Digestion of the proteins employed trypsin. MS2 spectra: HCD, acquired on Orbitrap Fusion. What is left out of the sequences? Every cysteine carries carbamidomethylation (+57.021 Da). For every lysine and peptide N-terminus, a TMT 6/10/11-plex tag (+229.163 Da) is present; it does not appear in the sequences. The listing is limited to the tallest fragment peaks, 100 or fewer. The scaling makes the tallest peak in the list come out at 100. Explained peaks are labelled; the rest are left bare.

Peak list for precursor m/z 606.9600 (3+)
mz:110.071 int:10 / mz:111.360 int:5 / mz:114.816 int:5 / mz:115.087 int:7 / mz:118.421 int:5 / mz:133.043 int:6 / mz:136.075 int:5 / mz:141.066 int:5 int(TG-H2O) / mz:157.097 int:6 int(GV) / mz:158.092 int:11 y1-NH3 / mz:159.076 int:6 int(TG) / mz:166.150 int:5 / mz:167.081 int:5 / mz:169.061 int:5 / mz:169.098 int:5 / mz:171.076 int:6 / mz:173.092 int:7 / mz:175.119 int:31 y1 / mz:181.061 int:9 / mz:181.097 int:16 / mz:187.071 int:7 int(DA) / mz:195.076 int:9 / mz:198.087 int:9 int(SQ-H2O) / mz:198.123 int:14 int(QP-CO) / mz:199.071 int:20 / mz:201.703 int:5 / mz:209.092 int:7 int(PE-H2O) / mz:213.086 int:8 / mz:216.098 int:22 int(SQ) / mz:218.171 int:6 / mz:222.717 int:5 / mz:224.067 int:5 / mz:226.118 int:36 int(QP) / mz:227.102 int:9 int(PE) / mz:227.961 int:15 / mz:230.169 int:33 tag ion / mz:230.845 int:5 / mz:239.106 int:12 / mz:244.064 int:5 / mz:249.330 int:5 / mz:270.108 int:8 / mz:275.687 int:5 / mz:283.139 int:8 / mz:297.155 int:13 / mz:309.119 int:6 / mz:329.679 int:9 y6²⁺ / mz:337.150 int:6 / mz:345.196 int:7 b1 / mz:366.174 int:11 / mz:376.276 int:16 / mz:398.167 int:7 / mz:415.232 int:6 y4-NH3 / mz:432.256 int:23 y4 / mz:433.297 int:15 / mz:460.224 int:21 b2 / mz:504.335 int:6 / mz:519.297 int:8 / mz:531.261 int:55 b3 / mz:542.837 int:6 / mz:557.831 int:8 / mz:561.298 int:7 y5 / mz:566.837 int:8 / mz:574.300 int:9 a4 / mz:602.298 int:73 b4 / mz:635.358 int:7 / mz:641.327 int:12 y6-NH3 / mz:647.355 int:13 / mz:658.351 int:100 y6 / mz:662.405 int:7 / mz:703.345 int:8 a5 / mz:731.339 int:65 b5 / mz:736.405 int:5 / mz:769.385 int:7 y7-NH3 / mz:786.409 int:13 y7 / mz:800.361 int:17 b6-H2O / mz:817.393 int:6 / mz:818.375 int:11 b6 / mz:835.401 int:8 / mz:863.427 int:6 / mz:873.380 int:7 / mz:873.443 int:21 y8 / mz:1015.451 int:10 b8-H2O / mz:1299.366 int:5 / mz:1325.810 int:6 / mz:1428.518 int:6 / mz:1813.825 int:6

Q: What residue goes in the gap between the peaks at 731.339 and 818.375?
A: For a gap of 87.036, the match is serine (S), with residue mass 87.032.

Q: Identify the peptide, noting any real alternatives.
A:
1) DDAAESQSQPETGVR, 0.99

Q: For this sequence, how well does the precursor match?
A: The calculated m/z equals 606.9604; accordingly, the error equals -0.7 ppm.

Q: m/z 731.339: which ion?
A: The ion b5 accounts for m/z 731.339: the first 5 residues (DDAAE), charge 1+.